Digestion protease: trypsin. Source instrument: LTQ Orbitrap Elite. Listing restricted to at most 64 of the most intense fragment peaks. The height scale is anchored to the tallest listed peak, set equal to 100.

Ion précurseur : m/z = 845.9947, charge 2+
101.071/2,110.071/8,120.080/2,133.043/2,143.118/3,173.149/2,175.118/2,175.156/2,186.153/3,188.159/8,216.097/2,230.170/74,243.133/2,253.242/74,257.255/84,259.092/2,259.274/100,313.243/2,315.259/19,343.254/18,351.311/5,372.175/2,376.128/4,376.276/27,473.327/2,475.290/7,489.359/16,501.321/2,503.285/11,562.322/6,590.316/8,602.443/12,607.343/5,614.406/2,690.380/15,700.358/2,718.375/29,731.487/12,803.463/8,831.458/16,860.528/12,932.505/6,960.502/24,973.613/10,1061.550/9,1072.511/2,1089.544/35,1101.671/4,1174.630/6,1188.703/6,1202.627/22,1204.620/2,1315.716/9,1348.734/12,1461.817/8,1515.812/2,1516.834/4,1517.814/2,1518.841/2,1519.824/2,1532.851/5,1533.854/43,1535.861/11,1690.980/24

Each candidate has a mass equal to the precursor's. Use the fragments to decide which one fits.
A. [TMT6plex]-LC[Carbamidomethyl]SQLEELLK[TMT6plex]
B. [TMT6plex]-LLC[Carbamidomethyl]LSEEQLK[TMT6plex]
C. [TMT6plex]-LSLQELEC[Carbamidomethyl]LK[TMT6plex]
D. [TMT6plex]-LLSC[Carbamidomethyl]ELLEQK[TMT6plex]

Answer: A
For the b and y ions, the match counts are 18 for A, 6 for B, 6 for C and 4 for D.

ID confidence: 99%
Fragment assignments: Imm-Q (101.071); Imm-C(cam) (133.043); cleaved tag (230.170); a1 (315.259); b1 (343.254); internal LEE (372.175); internal C[Carbamidomethyl]SQ (376.128); y1 (376.276); a2 (475.290); y2 (489.359); b2 (503.285); a3 (562.322); b3 (590.316); y3 (602.443); a4 (690.380); b4-H2O (700.358); b4 (718.375); y4 (731.487); a5 (803.463); b5 (831.458); y5 (860.528); a6 (932.505); b6 (960.502); y6 (973.613); a7 (1061.550); b7-NH3 (1072.511); b7 (1089.544); y7 (1101.671); a8 (1174.630); y8 (1188.703); b8 (1202.627); b9 (1315.716); y9 (1348.734); parent (1690.980)